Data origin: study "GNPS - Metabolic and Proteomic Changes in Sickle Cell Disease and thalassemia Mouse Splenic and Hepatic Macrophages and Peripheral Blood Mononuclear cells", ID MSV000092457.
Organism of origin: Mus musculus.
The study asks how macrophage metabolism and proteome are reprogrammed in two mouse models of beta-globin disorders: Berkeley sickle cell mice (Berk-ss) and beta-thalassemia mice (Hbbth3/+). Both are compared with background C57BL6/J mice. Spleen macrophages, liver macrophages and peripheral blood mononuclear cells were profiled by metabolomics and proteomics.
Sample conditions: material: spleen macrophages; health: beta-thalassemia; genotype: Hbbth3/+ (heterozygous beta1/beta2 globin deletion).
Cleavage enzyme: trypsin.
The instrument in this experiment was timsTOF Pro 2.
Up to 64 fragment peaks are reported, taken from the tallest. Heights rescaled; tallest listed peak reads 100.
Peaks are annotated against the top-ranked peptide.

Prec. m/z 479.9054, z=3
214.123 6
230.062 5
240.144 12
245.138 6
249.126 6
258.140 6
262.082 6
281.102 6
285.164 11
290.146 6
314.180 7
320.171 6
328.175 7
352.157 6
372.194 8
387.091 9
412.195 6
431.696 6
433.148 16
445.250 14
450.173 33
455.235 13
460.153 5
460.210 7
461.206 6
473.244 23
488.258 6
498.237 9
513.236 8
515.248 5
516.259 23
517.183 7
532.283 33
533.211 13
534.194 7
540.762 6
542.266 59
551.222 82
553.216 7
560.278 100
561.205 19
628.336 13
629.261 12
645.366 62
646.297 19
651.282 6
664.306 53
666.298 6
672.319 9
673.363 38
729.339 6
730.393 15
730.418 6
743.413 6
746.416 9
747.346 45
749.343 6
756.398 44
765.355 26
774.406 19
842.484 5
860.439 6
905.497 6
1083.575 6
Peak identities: [(290.146, "y2 +DR"), (450.173, "y3 +C[Carbamidomethyl]"), (551.222, "y4 +T"), (664.306, "y5 +L"), (765.355, "y6 +T"), (285.164, "b2 +RQ"), (372.194, "b3 +S"), (473.244, "b4 +T"), (560.278, "b5 +S"), (673.363, "b6 +L"), (774.406, "b7 +T"), (433.148, "y3-NH3"), (533.211, "y4-H2O"), (534.194, "y4-NH3"), (646.297, "y5-H2O"), (747.346, "y6-H2O"), (860.439, "y7-H2O"), (455.235, "b4-H2O"), (542.266, "b5-H2O"), (328.175, "b6-H2O 2+"), (756.398, "b7-H2O"), (445.250, "a4"), (532.283, "a5"), (645.366, "a6"), (746.416, "a7"), (262.082, "int(TC[Carbamidomethyl])")]
Candidate: RQSTSLTLTC[Carbamidomethyl]DR (99%)
Elemental formula: C56H100N20O22S
Bond coverage: 9 of 11
Protein: Neutrophilic granule protein (Ngp, O08692)
Location: 106-117
Organism: Mus musculus
Neutral mass: 1436.694 Da